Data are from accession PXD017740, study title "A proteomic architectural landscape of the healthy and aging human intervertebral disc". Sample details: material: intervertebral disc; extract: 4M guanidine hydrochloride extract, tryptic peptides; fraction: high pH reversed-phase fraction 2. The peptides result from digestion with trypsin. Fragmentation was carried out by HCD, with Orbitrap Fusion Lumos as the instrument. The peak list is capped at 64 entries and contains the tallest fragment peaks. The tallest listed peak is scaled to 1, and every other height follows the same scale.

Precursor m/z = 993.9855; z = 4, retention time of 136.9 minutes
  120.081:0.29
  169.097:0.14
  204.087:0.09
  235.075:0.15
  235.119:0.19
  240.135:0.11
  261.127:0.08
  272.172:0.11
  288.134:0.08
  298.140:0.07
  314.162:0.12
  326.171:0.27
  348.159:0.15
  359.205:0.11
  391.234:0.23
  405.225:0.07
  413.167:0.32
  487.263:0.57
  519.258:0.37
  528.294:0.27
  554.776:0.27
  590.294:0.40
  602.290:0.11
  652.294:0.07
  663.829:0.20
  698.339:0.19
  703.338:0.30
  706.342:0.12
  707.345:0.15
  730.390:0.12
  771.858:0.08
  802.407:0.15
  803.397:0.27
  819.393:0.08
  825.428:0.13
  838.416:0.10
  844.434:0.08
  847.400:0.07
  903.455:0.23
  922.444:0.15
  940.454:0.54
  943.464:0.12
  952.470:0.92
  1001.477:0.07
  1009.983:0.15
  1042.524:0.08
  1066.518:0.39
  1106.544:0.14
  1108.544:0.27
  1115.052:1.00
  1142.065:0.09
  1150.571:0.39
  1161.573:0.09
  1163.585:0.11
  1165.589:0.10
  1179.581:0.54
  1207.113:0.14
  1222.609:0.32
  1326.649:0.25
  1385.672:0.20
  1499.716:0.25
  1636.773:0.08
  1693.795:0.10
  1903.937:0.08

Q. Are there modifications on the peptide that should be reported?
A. Yes, the peptide has oxidation on M15.

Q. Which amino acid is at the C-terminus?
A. Arginine, i.e. R.

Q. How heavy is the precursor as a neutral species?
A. Multiplying (m/z − 1.00728) by 4 gives a neutral mass of 3971.913 Da.

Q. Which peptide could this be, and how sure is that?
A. HPPPVPAEDPAAFSM[+15.9949]LAPLDPLGHNYGVYTVTDQSPR, probability 0.99

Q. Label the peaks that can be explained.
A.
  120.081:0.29 imm. F
  169.097:0.14 int. PA
  204.087:0.09 n/a
  235.075:0.15 int. SM[+15.9949]
  235.119:0.19 b2
  240.135:0.11 int. PAA
  261.127:0.08 int. M[+15.9949]L
  272.172:0.11 y2
  288.134:0.08 n/a
  298.140:0.07 int. PAE
  314.162:0.12 b3-H2O
  326.171:0.27 int. PLD
  348.159:0.15 int. SM[+15.9949]L
  359.205:0.11 y3
  391.234:0.23 int. PPPV
  405.225:0.07 int. PLGH
  413.167:0.32 int. PAED
  487.263:0.57 y4
  519.258:0.37 b10++
  528.294:0.27 b5
  554.776:0.27 b11++
  590.294:0.40 b12++
  602.290:0.11 y5
  652.294:0.07 n/a
  663.829:0.20 b13++
  698.339:0.19 b14-H2O++
  703.338:0.30 y6
  706.342:0.12 n/a
  707.345:0.15 b14++
  730.390:0.12 n/a
  771.858:0.08 b15-H2O++
  802.407:0.15 y7
  803.397:0.27 n/a
  819.393:0.08 n/a
  825.428:0.13 b8
  838.416:0.10 n/a
  844.434:0.08 n/a
  847.400:0.07 y15++
  903.455:0.23 y8
  922.444:0.15 b9-H2O
  940.454:0.54 b9
  943.464:0.12 y17-H2O++
  952.470:0.92 y17++
  1001.477:0.07 y18-NH3++
  1009.983:0.15 y18++
  1042.524:0.08 n/a
  1066.518:0.39 y9
  1106.544:0.14 y20-NH3++
  1108.544:0.27 b11
  1115.052:1.00 y20++
  1142.065:0.09 y21-NH3++
  1150.571:0.39 y21++
  1161.573:0.09 b12-H2O
  1163.585:0.11 n/a
  1165.589:0.10 y10
  1179.581:0.54 b12
  1207.113:0.14 y22++
  1222.609:0.32 y11
  1326.649:0.25 b13
  1385.672:0.20 y12
  1499.716:0.25 y13
  1636.773:0.08 y14
  1693.795:0.10 y15
  1903.937:0.08 y17